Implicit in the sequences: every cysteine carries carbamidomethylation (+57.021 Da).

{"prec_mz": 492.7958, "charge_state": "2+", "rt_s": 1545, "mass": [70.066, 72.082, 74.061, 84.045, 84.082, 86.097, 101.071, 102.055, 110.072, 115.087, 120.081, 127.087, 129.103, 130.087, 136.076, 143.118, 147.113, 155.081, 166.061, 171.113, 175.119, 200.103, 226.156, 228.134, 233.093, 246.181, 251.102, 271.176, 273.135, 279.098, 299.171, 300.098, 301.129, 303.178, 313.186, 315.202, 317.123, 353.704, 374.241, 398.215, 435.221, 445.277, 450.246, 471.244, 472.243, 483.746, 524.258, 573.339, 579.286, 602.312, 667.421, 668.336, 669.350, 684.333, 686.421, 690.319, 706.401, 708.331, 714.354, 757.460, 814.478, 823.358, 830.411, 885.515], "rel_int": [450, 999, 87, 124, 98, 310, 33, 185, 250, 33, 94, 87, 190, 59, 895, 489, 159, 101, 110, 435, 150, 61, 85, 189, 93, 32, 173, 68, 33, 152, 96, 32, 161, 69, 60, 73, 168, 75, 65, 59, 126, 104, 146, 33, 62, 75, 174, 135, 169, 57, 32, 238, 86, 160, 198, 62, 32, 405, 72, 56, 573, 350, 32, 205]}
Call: VAGALQAQVK
Estimated confidence: confident, 99%
Other contenders: nothing close
Modifications: none | Theoretical neutral mass: 983.5764 Da | Precursor mass error: +0.7 ppm | Intensity explained: 44% | From protein: Putative golgin subfamily A member 8I (GOLGA8IP, A6NC78) | Precursor neutral mass: 983.577 Da | Order taken from the database: none
Peaks accounted for: 72.082 [imm V]; 814.478 [y8]; 143.118 [a2]; 171.113 [b2]; 86.097 [imm L/I]; 885.515 [y9]; 686.421 [y6]; 129.103 [y1-H2O]; 228.134 [b3]; 147.113 [y1]; 573.339 [y5]; 84.045 [imm Q-NH3]; 445.277 [y4]; 84.082 [imm K-NH3]; 299.171 [b4]; 271.176 [a4]; 374.241 [y3]; 200.103 [internal AGA]; 313.186 [internal ALQ]; 130.087 [y1-NH3]; 757.460 [y7]; 101.071 [imm Q]; 246.181 [y2]

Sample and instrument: Biological source: Homo sapiens. The study identifies SUMO-2 target proteins whose SUMOylation changes under replication stress in human cells. U2OS cells expressing His10-SUMO-2 were treated with hydroxyurea for 0, 2 or 24 hours, with parental U2OS cells as purification control, in five biological replicates; a site-specific approach mapped SUMO-2 acceptor lysines. The sample: strain: U2OS; extract: His10-SUMO-2 conjugate purification (denaturing). Proteins were proteolysed with trypsin. Ion dissociation was performed by HCD.